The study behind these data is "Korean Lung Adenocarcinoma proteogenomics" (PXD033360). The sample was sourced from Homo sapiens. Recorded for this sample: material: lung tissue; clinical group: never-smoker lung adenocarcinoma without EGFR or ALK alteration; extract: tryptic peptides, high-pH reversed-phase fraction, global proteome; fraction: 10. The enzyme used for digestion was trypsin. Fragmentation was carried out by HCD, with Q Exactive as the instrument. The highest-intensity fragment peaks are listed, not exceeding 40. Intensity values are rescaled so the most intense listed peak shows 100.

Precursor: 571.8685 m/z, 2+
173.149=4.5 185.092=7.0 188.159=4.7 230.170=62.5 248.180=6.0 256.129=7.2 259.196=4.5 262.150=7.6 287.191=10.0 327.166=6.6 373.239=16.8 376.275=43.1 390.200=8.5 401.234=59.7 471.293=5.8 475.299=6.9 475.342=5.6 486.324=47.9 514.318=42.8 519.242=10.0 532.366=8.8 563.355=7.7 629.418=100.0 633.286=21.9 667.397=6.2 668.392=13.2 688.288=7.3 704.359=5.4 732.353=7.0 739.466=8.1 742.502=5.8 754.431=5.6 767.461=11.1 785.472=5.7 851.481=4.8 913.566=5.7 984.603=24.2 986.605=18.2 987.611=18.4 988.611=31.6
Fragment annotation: 230.17 (whole tag) | 259.20 (a1) | 287.19 (b1) | 373.24 (a2) | 376.28 (y1) | 401.23 (b2) | 475.34 (y2) | 486.32 (a3) | 514.32 (b3) | 532.37 (y3) | 563.36 (p-NH3++) | 629.42 (y4) | 668.39 (b5) | 739.47 (a6) | 742.50 (y5) | 767.46 (b6)
Best match: (+229.16)-GNLPGVK(+229.16) (99%)
Modifications: a TMT 6/10/11-plex tag on the N-terminus and a TMT 6/10/11-plex tag on K7 | Theoretical neutral mass: 1141.7225 Da | Error: -0.0 ppm | Source protein: Prolyl 4-hydroxylase subunit alpha-1 (P4HA1, P13674) | Position in protein: 151-157 | Taxon: Homo sapiens | Neutral mass: 1141.722 Da
Apparently also in the isolation window: (+229.16)-C(+57.02)ENVQPSGSFK(+229.16)/3 at m/z 570.97, with 519.24 (b2) | 633.29 (b3) | 667.40 (y4) | 732.35 (b4) | 754.43 (y5) | 851.48 (y6)